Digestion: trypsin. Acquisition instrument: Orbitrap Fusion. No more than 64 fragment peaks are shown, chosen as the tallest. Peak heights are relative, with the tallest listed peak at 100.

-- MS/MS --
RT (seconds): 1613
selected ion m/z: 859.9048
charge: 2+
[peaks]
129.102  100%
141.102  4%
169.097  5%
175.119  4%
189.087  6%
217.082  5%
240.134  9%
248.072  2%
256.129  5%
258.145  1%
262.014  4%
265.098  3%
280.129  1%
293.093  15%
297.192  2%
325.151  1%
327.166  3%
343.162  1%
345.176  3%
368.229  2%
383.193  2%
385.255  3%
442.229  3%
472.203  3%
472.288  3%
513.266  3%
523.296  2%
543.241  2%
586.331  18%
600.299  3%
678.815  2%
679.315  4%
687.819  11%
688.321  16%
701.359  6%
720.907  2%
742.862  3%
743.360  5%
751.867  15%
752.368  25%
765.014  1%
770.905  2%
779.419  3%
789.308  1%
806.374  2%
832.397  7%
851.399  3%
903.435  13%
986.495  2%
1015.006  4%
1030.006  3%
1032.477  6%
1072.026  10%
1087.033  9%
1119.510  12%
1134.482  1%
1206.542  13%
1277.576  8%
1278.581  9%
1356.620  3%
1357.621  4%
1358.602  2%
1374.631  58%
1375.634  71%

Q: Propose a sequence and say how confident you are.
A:
#1 SEKPASSEAMDNSPIR: near certain, 99%

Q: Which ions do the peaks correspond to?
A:
* 1375.634 = y13 isotope
* 1374.631 = y13
* 752.368 = y14++ isotope
* 586.331 = y5
* 688.321 = y13++ isotope
* 751.867 = y14++
* 1206.542 = y11
* 903.435 = y8
* 1119.510 = y10
* 687.819 = y13++
* 240.134 = internal-EK-H2O
* 1278.581 = y12 isotope
* 1277.576 = y12
* 832.397 = y7
* 1032.477 = y9
* 189.087 = a2
* 701.359 = y6
* 217.082 = b2
* 169.097 = internal-PA
* 743.360 = y14-NH3++
* 256.129 = internal-PAS
* 175.119 = y1
* 141.102 = internal-PA-CO
* 1357.621 = y13-H2O isotope
* 513.266 = b5
* 851.399 = parent-NH3++
* 327.166 = b3-H2O
* 385.255 = y3
* 472.288 = y4
* 345.176 = b3
* 600.299 = b6
* 1356.620 = y13-H2O
* 442.229 = b4
* 742.862 = y14-H2O++
* 472.203 = internal-PASSE
* 678.815 = y13-H2O++
* 368.229 = y3-NH3
* 297.192 = internal-KPA
* 543.241 = internal-PASSEA
* 258.145 = internal-EK
* 343.162 = internal-PASS

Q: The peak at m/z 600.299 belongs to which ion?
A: That's b6 at m/z 600.299, in other words the first 6 residues (SEKPAS), charge 1+.

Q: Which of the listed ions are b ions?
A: b2, b3, b4, b5 and b6.